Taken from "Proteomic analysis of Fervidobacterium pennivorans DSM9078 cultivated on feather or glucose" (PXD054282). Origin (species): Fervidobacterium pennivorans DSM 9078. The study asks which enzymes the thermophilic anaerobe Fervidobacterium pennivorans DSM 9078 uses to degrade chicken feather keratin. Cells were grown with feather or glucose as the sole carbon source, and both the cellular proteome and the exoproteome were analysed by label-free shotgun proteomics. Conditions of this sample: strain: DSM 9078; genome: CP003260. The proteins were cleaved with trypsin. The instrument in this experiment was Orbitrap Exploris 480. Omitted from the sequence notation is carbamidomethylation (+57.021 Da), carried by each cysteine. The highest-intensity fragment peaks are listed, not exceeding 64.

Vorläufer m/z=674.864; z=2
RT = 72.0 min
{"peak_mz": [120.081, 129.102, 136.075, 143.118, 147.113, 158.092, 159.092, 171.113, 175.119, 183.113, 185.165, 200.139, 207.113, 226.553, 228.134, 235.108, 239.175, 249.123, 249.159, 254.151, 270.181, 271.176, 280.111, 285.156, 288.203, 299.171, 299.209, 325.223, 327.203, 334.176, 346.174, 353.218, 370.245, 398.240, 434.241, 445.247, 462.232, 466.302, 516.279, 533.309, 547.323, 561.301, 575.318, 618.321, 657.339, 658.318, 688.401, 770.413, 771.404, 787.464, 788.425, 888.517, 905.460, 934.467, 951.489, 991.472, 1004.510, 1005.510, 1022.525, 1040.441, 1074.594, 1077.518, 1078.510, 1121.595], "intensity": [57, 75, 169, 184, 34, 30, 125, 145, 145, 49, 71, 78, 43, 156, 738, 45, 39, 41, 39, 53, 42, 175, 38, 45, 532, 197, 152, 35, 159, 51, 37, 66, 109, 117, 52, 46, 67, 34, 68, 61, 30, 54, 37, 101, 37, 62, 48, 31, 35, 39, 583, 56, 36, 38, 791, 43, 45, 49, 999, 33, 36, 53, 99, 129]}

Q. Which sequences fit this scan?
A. GGLVAYLGTNDLR
How sure: very high

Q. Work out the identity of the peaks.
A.
136.075 imm. Y
143.118 int GL-CO
158.092 y1-NH3
171.113 int GL
175.119 y1
200.139 a3
207.113 int AY-CO
228.134 b3
235.108 int AY
270.181 int GLV
271.176 y2-NH3
288.203 y2
299.209 a4
327.203 b4
334.176 int VAY
370.245 a5
398.240 b5
533.309 a6
561.301 b6
618.321 y5
658.318 y6-NH3
770.413 y7-H2O
771.404 y7-NH3
788.425 y7
934.467 y8-NH3
951.489 y8
1004.510 y9-H2O
1005.510 y9-H2O isotope
1022.525 y9
1121.595 y10

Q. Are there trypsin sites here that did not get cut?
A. None were missed.

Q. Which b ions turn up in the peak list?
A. b3, b4, b5 and b6.